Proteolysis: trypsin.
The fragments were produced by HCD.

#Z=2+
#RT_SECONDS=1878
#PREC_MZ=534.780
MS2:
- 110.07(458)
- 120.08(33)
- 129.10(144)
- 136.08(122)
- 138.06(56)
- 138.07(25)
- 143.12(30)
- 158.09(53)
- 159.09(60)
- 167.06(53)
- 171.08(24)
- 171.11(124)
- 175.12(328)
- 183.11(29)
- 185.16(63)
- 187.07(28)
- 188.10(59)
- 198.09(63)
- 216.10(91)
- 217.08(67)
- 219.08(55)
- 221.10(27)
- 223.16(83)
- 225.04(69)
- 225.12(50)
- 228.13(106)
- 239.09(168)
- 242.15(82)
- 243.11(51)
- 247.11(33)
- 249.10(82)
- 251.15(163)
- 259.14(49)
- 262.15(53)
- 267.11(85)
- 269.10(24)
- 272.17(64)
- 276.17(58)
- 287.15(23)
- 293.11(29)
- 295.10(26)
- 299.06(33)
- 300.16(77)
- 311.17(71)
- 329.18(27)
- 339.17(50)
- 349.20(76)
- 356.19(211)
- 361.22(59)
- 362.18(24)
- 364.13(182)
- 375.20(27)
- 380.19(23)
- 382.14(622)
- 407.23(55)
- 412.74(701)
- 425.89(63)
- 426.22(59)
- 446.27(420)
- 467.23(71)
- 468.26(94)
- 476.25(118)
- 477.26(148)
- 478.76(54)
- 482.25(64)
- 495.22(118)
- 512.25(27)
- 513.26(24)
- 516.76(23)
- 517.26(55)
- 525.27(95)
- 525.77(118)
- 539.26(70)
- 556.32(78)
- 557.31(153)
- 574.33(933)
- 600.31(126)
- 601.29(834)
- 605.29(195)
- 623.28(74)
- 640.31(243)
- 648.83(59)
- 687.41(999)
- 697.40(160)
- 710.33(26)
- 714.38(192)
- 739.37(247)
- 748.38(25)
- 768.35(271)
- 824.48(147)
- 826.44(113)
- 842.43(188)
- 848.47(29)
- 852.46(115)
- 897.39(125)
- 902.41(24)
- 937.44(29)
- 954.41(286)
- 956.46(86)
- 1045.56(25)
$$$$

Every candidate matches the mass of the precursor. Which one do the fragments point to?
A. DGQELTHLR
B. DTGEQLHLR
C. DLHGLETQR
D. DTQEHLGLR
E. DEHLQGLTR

Option E, DEHLQGLTR.

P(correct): 90%
Fragment ions: 175.12 -> y1; 276.17 -> y2; 446.27 -> y4; 574.33 -> y5; 687.41 -> y6; 824.48 -> y7; 412.74 -> y7^2; 477.26 -> y8^2; 382.14 -> b3; 495.22 -> b4; 623.28 -> b5; 158.09 -> y1-NH3; 259.14 -> y2-NH3; 556.32 -> y5-H2O; 557.31 -> y5-NH3; 468.26 -> y8-H2O^2; 364.13 -> b3-H2O; 217.08 -> a2; 467.23 -> a4; 525.77 -> p-H2O^2; 143.12 -> int GL-CO; 171.11 -> int GL; 223.16 -> int HL-CO; 242.15 -> int LQ; 249.10 -> int EH-H2O; 251.15 -> int HL; 267.11 -> int EH; 362.18 -> int EHL-H2O; 380.19 -> int EHL; 110.07 -> imm. H